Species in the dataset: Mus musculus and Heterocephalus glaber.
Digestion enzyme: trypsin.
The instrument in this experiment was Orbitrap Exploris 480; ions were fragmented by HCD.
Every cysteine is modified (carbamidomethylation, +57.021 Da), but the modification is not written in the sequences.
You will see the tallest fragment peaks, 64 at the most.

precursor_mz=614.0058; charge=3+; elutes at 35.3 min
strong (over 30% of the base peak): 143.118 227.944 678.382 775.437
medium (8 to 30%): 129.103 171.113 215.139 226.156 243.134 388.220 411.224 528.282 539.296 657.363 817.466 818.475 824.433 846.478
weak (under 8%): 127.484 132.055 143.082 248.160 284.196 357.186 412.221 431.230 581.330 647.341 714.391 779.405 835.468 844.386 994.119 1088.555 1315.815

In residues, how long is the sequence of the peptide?
Length: 17 residues.

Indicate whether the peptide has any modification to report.
Nope.

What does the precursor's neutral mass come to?
1838.996 Da. Working: subtract the proton mass 1.00728 from the m/z, then multiply by 3.

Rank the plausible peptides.
GILENPKNQAPPGLYTK (confidence 0.99)

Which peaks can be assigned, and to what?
{"248.160": "y2 +TK", "411.224": "y3 +Y", "581.330": "y5 +GL", "678.382": "y6 +P", "775.437": "y7 +P", "388.220": "y7^2", "846.478": "y8 +A", "657.363": "y12^2", "714.391": "y13^2 +N", "171.113": "b2 +GI", "284.196": "b3 +L", "129.103": "y1-H2O", "143.118": "a2", "215.139": "int LE-CO", "226.156": "int PK", "243.134": "int LE", "431.230": "int PGLY", "528.282": "int PPGLY", "539.296": "int PKNQA"}